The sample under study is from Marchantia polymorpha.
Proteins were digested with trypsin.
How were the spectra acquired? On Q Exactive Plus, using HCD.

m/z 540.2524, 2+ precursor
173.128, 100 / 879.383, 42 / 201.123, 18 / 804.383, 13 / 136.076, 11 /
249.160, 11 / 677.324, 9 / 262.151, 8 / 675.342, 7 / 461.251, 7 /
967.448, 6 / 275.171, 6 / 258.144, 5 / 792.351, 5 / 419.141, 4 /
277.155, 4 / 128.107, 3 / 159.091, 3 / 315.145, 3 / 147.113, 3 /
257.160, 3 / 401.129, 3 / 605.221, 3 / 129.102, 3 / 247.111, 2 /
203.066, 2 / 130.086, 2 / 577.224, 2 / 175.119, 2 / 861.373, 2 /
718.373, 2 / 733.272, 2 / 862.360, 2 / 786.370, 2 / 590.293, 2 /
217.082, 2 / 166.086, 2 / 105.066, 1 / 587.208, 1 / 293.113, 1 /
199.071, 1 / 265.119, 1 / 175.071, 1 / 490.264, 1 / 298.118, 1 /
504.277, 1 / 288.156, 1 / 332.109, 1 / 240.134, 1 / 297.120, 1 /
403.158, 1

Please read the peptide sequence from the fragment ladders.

The precursor sits at m/z 540.2524 with charge 2+, so the neutral mass is 1078.490 Da.

Here is the y series, read from the C-terminus and starting from water plus a proton (19.018):
y1 147.113: +128.095 = K
y2 275.171: +128.058 = Q
y3 461.251: +186.080 = W
y4 590.293: +129.042 = E
y5 677.324: +87.031 = S
y6 792.351: +115.027 = D
y7 879.383: +87.032 = S
MH+ exceeds the last y ion by 200.11, corresponding to a mass that would fit L/I + S, or T + V

The b series is read from the N-terminus and starts from a proton (1.007):
b2 201.123: +200.116 = a mass that would fit L/I + S, or T + V
b3 288.156: +87.033 = S

Reading, N- to C-terminus: {200.116}SDSEWQK (unresolved stretches are given as masses).

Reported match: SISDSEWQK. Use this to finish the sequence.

SI weighs 200.116, for the gap of 200.116.
Peptide mass: 1078.493 Da (calculated).

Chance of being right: 99%
Fragment annotation: {"a2+": 173.128, "y7+": 879.383, "b2+": 201.123, "y5+": 677.324, "y3+": 461.251, "y2+": 275.171, "y2-NH3+": 258.144, "y6+": 792.351, "SDSE internal": 419.141, "imm(W)": 159.091, "WQ internal": 315.145, "y1+": 147.113, "y2-H2O+": 257.160, "y1-H2O+": 129.102, "SD internal": 203.066, "y1-NH3+": 130.086, "y7-H2O+": 861.373, "y7-NH3+": 862.360, "y4+": 590.293, "SE internal": 217.082, "SE-H2O internal": 199.071, "SD-CO internal": 175.071, "b3+": 288.156, "DSE internal": 332.109, "SEW internal": 403.158}